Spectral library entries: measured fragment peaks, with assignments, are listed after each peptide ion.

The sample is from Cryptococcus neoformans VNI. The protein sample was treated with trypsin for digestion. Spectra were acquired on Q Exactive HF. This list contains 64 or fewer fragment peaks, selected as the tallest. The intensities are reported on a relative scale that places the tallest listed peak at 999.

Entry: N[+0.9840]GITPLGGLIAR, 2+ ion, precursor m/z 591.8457
1. 63.620(15)
2. 70.066(76) <immonium P>
3. 72.081(88)
4. 74.061(33) <immonium T>
5. 86.097(999) <immonium L/I>
6. 120.081(42)
7. 127.050(39)
8. 143.118(17) <int. GI-CO>
9. 145.061(37) <a2>
10. 171.113(39) <int. GI>
11. 173.056(34) <b2>
12. 175.119(47) <y1>
13. 183.149(47) <int. PL-CO>
14. 183.863(16)
15. 187.108(17)
16. 187.144(27) <int. IT-CO>
17. 197.128(22) <int. IT-H2O>
18. 211.144(48) <int. PL>
19. 215.139(105) <int. IT>
20. 229.081(36)
21. 233.149(16)
22. 240.134(74)
23. 241.118(60)
24. 242.016(16)
25. 246.156(65) <y2>
26. 256.092(44)
27. 258.145(235) <a3>
28. 268.128(24) <b3-H2O>
29. 272.159(30) <int. GIT>
30. 274.103(79)
31. 283.461(16)
32. 286.140(286) <b3>
33. 312.191(34) <int. ITP>
34. 323.172(20)
35. 324.154(17)
36. 341.182(118)
37. 342.166(42)
38. 351.166(42)
39. 359.169(27)
40. 359.192(352) <a4>
41. 359.239(40) <y3>
42. 369.176(419) <b4-H2O>
43. 387.187(733) <b4>
44. 398.755(289) <y8^2>
45. 449.279(198) <y9^2>
46. 472.327(19) <y4>
47. 484.239(25) <b5>
48. 529.345(66) <y5>
49. 579.311(33) <b6-H2O>
50. 582.840(61) <p-H2O^2>
51. 586.366(253) <y6>
52. 597.321(18) <b6>
53. 699.390(17)
54. 699.449(85) <y7>
55. 713.350(31)
56. 713.409(18)
57. 754.123(16)
58. 757.383(15)
59. 796.503(864) <y8>
60. 845.383(17)
61. 847.338(16)
62. 853.518(16)
63. 897.550(84) <y9>
64. 1215.469(20)
Certainty: 0.99

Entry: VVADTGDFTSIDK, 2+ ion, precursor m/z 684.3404
1. 56.050(40)
2. 60.045(66) <immonium S>
3. 70.066(237)
4. 72.081(558) <immonium V>
5. 74.060(56) <immonium T>
6. 84.081(151) <immonium K-NH3>
7. 86.097(537) <immonium L/I>
8. 87.055(32)
9. 88.040(35) <immonium D>
10. 101.071(81)
11. 102.055(46)
12. 105.066(92)
13. 110.071(96)
14. 120.081(95) <immonium F>
15. 129.102(508) <y1-H2O>
16. 130.086(58) <y1-NH3>
17. 136.075(117)
18. 141.102(62)
19. 143.117(47) <int. VA-CO>
20. 147.112(223) <y1>
21. 169.097(72)
22. 171.112(79) <int. VA>
23. 171.149(999) <a2>
24. 173.091(41)
25. 175.118(65)
26. 181.060(38)
27. 185.164(40)
28. 187.071(46) <int. AD>
29. 197.128(133)
30. 199.071(36) <int. DT-H2O>
31. 199.143(769) <b2>
32. 200.138(89)
33. 201.086(48)
34. 201.122(64) <int. SI>
35. 213.159(30)
36. 214.004(41)
37. 214.020(215)
38. 214.034(75)
39. 214.044(73)
40. 214.055(62)
41. 215.138(77)
42. 216.086(32)
43. 216.097(376)
44. 217.081(33) <int. DT>
45. 227.102(32)
46. 228.133(59)
47. 243.133(48)
48. 244.164(31)
49. 260.196(58)
50. 262.139(50) <y2>
51. 270.180(95) <b3>
52. 277.117(45)
53. 298.139(113)
54. 315.165(102)
55. 371.153(45)
56. 383.228(40)
57. 385.207(41) <b4>
58. 411.222(31)
59. 462.253(30) <y4>
60. 486.254(35) <b5>
61. 490.745(43)
62. 526.285(31)
63. 571.287(91)
64. 631.833(77)
Certainty: 0.99